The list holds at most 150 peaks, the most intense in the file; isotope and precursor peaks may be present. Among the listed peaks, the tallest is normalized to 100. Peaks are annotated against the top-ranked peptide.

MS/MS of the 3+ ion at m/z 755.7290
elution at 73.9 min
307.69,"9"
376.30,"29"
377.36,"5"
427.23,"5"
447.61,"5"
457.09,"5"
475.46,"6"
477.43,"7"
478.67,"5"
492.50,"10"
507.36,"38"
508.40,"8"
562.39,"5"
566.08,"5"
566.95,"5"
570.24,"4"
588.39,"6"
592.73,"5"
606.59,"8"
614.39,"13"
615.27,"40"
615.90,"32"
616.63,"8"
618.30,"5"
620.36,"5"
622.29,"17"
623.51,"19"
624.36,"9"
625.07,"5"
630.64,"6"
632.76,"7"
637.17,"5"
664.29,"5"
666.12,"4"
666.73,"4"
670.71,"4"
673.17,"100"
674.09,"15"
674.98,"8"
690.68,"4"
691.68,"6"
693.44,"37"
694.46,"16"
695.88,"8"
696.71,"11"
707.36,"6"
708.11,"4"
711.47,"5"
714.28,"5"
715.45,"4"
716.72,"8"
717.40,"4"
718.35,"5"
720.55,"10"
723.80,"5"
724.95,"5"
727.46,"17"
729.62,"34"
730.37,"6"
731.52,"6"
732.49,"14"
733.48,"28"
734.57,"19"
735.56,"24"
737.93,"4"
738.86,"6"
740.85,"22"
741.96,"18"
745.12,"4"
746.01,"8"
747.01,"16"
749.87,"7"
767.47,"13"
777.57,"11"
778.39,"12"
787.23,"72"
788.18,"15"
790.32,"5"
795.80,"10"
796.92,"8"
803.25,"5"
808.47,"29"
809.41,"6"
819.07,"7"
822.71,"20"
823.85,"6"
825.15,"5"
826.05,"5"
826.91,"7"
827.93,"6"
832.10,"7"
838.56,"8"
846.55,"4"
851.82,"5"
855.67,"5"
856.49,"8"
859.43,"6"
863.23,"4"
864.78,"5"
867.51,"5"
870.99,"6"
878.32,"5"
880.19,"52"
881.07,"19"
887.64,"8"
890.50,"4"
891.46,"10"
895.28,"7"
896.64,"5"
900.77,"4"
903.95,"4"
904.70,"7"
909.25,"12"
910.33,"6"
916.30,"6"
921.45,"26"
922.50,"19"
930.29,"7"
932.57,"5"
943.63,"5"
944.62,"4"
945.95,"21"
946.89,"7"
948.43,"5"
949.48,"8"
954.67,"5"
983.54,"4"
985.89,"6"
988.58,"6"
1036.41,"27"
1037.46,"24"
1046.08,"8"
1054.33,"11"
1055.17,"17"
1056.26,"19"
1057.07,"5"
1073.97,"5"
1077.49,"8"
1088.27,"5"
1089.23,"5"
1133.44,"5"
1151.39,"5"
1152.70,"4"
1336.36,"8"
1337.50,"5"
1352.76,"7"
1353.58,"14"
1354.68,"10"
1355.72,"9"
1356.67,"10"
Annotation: 307.69 -> b3++, 376.30 -> y1, 377.36 -> y1 isotope, 492.50 -> b7++, 507.36 -> y2, 508.40 -> y2 isotope, 606.59 -> b9-H2O++, 614.39 -> b3, 615.27 -> b9++, 622.29 -> y3, 673.17 -> b10++, 693.44 -> y4, 694.46 -> y4 isotope, 720.55 -> b11-H2O++, 727.46 -> b4, 729.62 -> b11++, 787.23 -> b12++, 808.47 -> y5, 809.41 -> y5 isotope, 822.71 -> b13++, 838.56 -> b5-NH3, 880.19 -> b14++, 921.45 -> y6, 922.50 -> y6 isotope, 945.95 -> b15++, 983.54 -> b7, 1036.41 -> y7, 1353.58 -> y10, 1354.68 -> y10 isotope
Suggested sequence: [TMT6plex]-LRDLQGAMDDLDADMK[TMT6plex]
Estimated confidence: 0.99
Other possibilities: none in contention
Modifications: a TMT 6/10/11-plex tag on the N-terminus and a TMT 6/10/11-plex tag on K16 | Share of listed intensity explained: 42% | Backbone bonds with an ion: 11 of 15 | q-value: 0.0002 | Residues the ladder does not order: L1-D3, Q5-G6, M8-D9

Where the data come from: The analysed material came from Mus musculus. The protease here was trypsin. Spectra were recorded on LTQ Orbitrap Velos using CID fragmentation. Expect fragment mass errors of up to 0.5 m/z.